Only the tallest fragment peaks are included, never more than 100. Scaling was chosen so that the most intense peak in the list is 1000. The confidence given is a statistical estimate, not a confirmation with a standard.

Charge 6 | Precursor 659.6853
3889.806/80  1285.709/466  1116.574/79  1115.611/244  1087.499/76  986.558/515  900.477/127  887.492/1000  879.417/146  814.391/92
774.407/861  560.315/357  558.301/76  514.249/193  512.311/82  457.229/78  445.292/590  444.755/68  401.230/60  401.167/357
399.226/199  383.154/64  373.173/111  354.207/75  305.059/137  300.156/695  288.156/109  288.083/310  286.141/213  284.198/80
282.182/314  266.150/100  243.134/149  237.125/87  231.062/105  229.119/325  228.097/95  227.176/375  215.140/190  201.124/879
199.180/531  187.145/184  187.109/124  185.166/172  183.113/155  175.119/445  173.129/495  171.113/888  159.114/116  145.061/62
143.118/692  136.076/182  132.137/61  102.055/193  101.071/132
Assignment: ISVTYEGLVHDVEQGSTILLDDGLIGLEVLDVDAAKR
ID confidence: good
PTMs: none; Calculated mass: 3952.0681 Da; Precursor error: +0.0 ppm; Bonds covered: 10 of 36; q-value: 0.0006; Protein match: Pyruvate kinase (pyk, P80885); Neutral mass: 3952.068 Da
Fragment assignments: 175.119 is y1, 445.292 is y4, 560.315 is y5, 774.407 is y7, 887.492 is y8, 986.558 is y9, 1115.611 is y10, 558.301 is y10++, 1285.709 is y12, 201.124 is b2, 814.391 is b15++, 183.113 is b2-H2O, 282.182 is b3-H2O, 173.129 is a2, 143.118 is GL-CO internal, 145.061 is GS internal, 159.114 is SV-CO internal, 171.113 is GL internal, 187.109 is SV internal, 187.145 is TI-CO internal, 199.180 is IL-CO internal, 215.140 is TI internal, 227.176 is IL internal, 229.119 is VE internal, 231.062 is DD internal, 243.134 is LE internal, 284.198 is GLI internal, 286.141 is DGL internal, 288.083 is DDG internal, 288.156 is SVT internal, 300.156 is EGL internal, 399.226 is EGLV internal, 401.167 is LDDG internal, 457.229 is LLDD internal, 101.071 is Q immonium, 102.055 is E immonium, 136.076 is Y immonium

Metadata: The origin of the sample is Bacillus subtilis subsp. subtilis str. 168. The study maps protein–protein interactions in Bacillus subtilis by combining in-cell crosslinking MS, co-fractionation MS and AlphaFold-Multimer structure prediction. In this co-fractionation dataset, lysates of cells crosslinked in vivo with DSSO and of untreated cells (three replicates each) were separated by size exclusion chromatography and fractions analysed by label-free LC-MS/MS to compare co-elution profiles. Conditions of this sample: strain: 168. Cleaved with trypsin. The peptides were measured on Q Exactive.